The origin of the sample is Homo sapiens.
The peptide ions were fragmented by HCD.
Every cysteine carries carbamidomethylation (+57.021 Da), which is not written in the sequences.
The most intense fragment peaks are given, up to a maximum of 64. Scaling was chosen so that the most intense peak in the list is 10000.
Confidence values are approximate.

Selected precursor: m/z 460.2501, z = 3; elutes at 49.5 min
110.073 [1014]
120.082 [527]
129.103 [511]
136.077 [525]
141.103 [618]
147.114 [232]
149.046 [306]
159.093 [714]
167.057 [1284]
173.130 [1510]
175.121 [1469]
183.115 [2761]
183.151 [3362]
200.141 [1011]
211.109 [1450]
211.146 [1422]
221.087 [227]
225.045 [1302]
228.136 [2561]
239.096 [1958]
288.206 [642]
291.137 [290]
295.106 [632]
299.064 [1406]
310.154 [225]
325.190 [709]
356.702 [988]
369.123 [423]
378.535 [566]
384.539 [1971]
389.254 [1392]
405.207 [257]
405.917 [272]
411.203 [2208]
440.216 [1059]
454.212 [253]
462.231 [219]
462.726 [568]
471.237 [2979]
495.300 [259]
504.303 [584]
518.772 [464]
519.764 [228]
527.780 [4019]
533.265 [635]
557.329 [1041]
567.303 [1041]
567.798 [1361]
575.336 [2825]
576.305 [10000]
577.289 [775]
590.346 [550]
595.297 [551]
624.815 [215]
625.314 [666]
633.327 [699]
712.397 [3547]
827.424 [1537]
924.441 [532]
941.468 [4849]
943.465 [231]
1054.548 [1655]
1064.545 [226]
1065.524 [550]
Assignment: INPLNDHWTLR (confidence 99%)
Modifications: none
Formula: C62H95N19O17
Precursor mass error: +9.5 ppm
Matched intensity: 71%
Cleavages seen: 10 of 10
Species: Homo sapiens
Measured neutral mass: 1377.728 Da
Marked peaks: 175.121 = y1, 288.206 = y2, 389.254 = y3, 575.336 = y4, 712.397 = y5, 356.702 = y5^2, 827.424 = y6, 941.468 = y7, 471.237 = y7^2, 1054.548 = y8, 527.780 = y8^2, 576.305 = y9^2, 384.539 = y9^3, 633.327 = y10^2, 228.136 = b2, 325.190 = b3, 557.329 = y4-18, 405.207 = y6-18^2, 924.441 = y7-17, 462.231 = y7-18^2, 462.726 = y7-17^2, 518.772 = y8-18^2, 567.303 = y9-18^2, 567.798 = y9-17^2, 624.815 = y10-17^2, 211.109 = b2-17, 200.141 = a2, 183.151 = PL-28 internal, 211.146 = PL internal, 440.216 = PLND internal, 110.073 = H immonium, 159.093 = W immonium